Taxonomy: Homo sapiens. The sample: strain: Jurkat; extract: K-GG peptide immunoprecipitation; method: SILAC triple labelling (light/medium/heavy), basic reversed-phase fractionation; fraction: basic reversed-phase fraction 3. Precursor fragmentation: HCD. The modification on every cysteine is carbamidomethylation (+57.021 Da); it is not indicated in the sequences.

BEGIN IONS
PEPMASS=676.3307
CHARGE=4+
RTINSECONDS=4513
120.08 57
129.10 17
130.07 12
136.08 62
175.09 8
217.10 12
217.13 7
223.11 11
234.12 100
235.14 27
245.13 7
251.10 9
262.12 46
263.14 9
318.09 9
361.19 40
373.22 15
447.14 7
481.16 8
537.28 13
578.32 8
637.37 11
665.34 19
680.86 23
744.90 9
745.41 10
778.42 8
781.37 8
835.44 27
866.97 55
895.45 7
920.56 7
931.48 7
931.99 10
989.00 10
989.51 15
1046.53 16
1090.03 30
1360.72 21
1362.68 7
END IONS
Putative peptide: NFVYSDDEPFKPWKGLQ[Deamidated]TNFRL (0.55); or NFVYSDDEPFKPWKGLQTN[Deamidated]FRL (0.35)
Localization is not certain.
From protein: DNA dC->dU-editing enzyme APOBEC-3D (APOBEC3D, Q96AK3) | Location: 355-376 | Species: Homo sapiens
Peaks accounted for for the leading candidate: Imm-F (120.08), Imm-Y (136.08), a2 (234.12), b2 (262.12), b3 (361.19), y14^3 (578.32), y11^2 (680.86), y12^2 (744.90), y12^2 isotope (745.41), y19^3 (781.37), y14^2 (866.97), y15^2 (931.48), y16^2 (989.00), y16^2 isotope (989.51), y17^2 (1046.53), y18^2 (1090.03), y11 (1360.72)